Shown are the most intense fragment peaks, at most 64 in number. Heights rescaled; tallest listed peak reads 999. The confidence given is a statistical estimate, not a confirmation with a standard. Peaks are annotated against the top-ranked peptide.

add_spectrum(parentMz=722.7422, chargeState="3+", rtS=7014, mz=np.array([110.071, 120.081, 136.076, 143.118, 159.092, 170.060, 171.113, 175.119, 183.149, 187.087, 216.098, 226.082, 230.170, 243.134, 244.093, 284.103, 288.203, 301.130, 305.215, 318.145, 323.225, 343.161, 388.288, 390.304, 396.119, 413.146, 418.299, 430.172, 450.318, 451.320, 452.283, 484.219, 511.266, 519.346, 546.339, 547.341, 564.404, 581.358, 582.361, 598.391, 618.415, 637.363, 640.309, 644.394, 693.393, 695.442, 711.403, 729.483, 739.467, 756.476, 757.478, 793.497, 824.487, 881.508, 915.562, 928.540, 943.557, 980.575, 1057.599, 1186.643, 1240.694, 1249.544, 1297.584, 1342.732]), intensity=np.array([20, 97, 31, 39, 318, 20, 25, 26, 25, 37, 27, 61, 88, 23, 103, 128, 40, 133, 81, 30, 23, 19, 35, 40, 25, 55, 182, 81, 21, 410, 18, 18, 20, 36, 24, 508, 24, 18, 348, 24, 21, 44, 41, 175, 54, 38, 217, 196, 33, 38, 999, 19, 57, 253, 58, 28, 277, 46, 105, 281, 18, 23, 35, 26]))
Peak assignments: y1 = 451.32; y2 = 582.36; y3 = 711.40; y4 = 824.49; y5 = 881.51; y6 = 980.58; b1 = 418.30; b2 = 547.34; b3 = 644.39; b4 = 757.48; b5 = 943.56; b6 = 1057.60; b7 = 1186.64; b9 = 1342.73; y3-18 = 693.39; b4-18 = 739.47; a1 = 390.30; a2 = 519.35; a4 = 729.48; a5 = 915.56; internal-GL-28 = 143.12; internal-GL = 171.11; internal-NE-28 = 216.10; internal-NE-18 = 226.08; internal-LE = 243.13; internal-NE = 244.09; internal-WN = 301.13; internal-NEV = 343.16; internal-WNE = 430.17; internal-PIWN = 511.27; internal-PIWNE = 640.31; imm(W) = 159.09; tag ion = 305.22
Peptide candidates:
1) (+304.21)-LEPIWNEVGLEMK(+304.21)	99%
PTMs: a TMTpro tag on the N-terminus and a TMTpro tag on K13
Formula: C87[13C]14H162N18[15N]4O27S
Calculated mass: 2165.2052 Da
Cleavages seen: 12 of 12
Protein's organism: Mus musculus
Measured neutral mass: 2165.205 Da
Order not shown by the fragments: none

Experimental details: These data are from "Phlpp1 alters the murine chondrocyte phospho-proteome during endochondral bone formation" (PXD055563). Source organism: Mus musculus. The sample: material: chondrocytes; extract: total protein (unenriched); fraction: 07. Proteolytic enzyme: trypsin. Instrument: Orbitrap Fusion Lumos.